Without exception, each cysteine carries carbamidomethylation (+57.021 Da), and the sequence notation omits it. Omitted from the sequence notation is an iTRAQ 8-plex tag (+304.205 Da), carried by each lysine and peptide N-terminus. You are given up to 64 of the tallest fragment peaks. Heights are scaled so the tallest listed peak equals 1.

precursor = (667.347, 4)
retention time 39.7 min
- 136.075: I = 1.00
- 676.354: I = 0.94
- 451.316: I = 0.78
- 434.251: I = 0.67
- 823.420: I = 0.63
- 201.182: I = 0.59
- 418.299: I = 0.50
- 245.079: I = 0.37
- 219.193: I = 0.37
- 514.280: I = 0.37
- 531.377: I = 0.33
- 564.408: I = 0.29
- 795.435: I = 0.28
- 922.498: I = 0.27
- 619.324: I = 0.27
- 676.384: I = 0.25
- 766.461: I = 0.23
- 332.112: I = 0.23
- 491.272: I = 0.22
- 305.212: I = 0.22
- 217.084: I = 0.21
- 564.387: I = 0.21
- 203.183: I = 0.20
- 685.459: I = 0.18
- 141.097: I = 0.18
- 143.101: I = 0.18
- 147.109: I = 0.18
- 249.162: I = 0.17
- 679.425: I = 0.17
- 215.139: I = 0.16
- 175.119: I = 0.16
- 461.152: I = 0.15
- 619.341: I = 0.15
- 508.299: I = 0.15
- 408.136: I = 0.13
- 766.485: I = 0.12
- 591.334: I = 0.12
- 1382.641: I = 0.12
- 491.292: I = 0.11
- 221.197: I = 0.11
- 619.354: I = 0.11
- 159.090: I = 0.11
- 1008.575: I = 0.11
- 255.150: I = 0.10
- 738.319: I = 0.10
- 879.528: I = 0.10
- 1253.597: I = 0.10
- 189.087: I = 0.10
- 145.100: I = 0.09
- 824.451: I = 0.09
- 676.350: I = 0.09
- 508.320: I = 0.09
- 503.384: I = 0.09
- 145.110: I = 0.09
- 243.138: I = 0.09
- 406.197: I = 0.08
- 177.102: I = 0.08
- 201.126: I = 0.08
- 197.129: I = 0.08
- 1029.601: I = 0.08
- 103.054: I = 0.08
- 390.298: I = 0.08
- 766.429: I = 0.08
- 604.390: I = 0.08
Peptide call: EGQGFVSEDEYLEISDIK, 0.99
Modified residues: only the fixed ones
Chemical formula: C104[13C]14H184N26[15N]2O41
Calculated monoisotopic mass: 2665.3584 Da
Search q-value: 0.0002
Protein match: Ig-like domain-containing protein (OPCML, A0ABI7ZQ44)
Measured neutral mass: 2665.359 Da
Assigned peaks: 136.075 Imm-Y; 305.212 intact tag; 406.197 internal EYL; 408.136 internal DEY; 434.251 b1; 451.316 y1; 461.152 internal SEDE; 491.272 b2; 564.408 y2; 591.334 a3; 619.341 b3; 676.354 b4; 679.425 y3; 766.461 y4; 823.420 b5; 922.498 b6; 1008.575 y6; 1253.597 b9; 1382.641 b10

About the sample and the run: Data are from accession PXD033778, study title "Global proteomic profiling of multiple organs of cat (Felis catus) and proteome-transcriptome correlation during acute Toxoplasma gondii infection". Sample origin: Felis catus. Sample details: time: 7 days post-infection. Enzyme: trypsin. Acquisition was done on TripleTOF 5600.